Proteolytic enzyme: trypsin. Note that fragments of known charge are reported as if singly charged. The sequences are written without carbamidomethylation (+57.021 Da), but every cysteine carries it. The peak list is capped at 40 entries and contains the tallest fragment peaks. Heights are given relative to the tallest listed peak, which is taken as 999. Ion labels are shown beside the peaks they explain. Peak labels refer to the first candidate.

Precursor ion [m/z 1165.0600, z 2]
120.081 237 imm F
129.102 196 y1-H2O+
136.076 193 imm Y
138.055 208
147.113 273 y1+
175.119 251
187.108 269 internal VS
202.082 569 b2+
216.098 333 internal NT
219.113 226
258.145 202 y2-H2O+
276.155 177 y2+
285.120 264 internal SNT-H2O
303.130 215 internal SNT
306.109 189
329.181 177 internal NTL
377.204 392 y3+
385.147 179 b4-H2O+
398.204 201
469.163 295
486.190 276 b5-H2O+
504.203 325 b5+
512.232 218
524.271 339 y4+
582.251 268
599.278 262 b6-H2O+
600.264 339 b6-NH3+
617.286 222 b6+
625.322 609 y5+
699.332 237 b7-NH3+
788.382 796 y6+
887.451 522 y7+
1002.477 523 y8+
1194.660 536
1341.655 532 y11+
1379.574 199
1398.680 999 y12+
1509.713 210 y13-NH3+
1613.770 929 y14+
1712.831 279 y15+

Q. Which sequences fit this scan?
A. NSSNTLVSQGPEIDVYTFTEK (0.99)

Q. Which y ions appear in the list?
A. y1, y2, y3, y4, y5, y6, y7, y8, y11, y12, y14 and y15.

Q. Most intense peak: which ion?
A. Ion y12+ is the peak at m/z 1398.680: the last 12 residues (GPEIDVYTFTEK), charge 1+.